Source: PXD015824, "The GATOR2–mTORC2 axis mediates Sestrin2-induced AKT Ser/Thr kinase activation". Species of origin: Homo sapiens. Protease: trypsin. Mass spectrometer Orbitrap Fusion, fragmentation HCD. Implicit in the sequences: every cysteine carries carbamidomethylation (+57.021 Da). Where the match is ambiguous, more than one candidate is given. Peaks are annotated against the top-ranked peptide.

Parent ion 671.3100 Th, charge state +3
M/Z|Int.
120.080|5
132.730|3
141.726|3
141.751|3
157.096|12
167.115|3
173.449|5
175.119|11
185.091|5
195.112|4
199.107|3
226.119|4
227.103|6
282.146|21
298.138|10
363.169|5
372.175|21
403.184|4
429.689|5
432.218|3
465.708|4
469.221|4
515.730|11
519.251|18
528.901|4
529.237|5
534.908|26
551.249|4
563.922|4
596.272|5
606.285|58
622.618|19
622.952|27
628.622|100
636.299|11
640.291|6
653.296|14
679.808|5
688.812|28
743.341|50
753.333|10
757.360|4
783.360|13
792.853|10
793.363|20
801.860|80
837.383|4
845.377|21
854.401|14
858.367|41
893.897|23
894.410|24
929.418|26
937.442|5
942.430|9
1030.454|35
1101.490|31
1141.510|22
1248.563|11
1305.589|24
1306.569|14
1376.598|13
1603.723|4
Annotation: {"175.119": "y1+", "432.218": "y3+", "519.251": "y4+", "606.285": "y5+", "743.341": "y6+", "372.175": "y6++", "858.367": "y7+", "429.689": "y7++", "1030.454": "y9+", "515.730": "y9++", "1101.490": "y10+", "551.249": "y10++", "1248.563": "y11+", "1305.589": "y12+", "653.296": "y12++", "688.812": "y13++", "753.333": "y14++", "801.860": "y15++", "845.377": "y16++", "893.897": "y17++", "596.272": "y17+++", "942.430": "y18++", "628.622": "y18+++", "226.119": "b3+", "636.299": "b7+", "363.169": "y6-H2O++", "679.808": "y13-H2O++", "792.853": "y15-H2O++", "157.096": "internal-PS-CO", "185.091": "internal-PS", "195.112": "internal-PP", "199.107": "internal-PE-CO", "227.103": "internal-PE", "282.146": "internal-PPS", "298.138": "internal-PEA", "120.080": "imm. F"}
Ranking:
1. GAPPSPEAGFATADHSSQER (firm, 99%)
PTMs: none; Theoretical neutral mass: 2010.9031 Da; Error: +2.5 ppm; Explained intensity: 72%; Cleavages seen: 16 of 19; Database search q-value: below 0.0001; From protein: Coordinator of PRMT5 and differentiation stimulator (COPRS, Q9NQ92); Species: Homo sapiens; Measured neutral mass: 2010.908 Da